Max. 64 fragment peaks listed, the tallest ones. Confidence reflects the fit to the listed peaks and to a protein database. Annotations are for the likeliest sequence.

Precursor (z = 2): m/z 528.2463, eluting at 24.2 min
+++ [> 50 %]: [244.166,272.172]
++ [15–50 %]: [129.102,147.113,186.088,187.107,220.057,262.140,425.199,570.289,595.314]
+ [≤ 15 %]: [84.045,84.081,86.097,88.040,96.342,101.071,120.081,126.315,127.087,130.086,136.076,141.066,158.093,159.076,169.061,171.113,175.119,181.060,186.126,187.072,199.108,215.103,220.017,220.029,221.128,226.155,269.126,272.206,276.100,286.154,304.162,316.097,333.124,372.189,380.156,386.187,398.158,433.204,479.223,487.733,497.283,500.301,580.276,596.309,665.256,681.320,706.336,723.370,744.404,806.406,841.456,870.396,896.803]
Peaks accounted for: 147.11 -> y1 +K; 262.14 -> y2 +D; 595.31 -> y5 +GLY; 723.37 -> y6 +Q; 870.40 -> y7 +M(+15.99); 186.09 -> b2 +AN; 333.12 -> b3 +M(+15.99); 129.10 -> y1-H2O; 130.09 -> y1-NH3; 706.34 -> y6-NH3; 806.41 -> y7-CH4SO; 169.06 -> b2-NH3; 269.13 -> b3-CH4SO; 316.10 -> b3-NH3; 158.09 -> a2; 84.05 -> Imm-Q-NH3; 84.08 -> Imm-K-NH3; 86.10 -> Imm-L/I; 88.04 -> Imm-D; 101.07 -> Imm-Q; 136.08 -> Imm-Y
Proposed peptide: ANM(+15.99)QGLYDK
ID confidence: 99%
PTMs: oxidation on M3; Formula: C44H70N12O16S; Monoisotopic mass: 1054.4753 Da; Error: +2.6 ppm; Share of listed intensity explained: 32%; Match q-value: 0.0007; Observed mass: 1054.478 Da

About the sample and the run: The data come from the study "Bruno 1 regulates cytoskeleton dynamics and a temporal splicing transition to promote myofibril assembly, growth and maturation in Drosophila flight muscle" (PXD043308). In terms of species, the sample is from Drosophila melanogaster. Enzymatic digestion was performed using trypsin. Acquired on Q Exactive HF with HCD.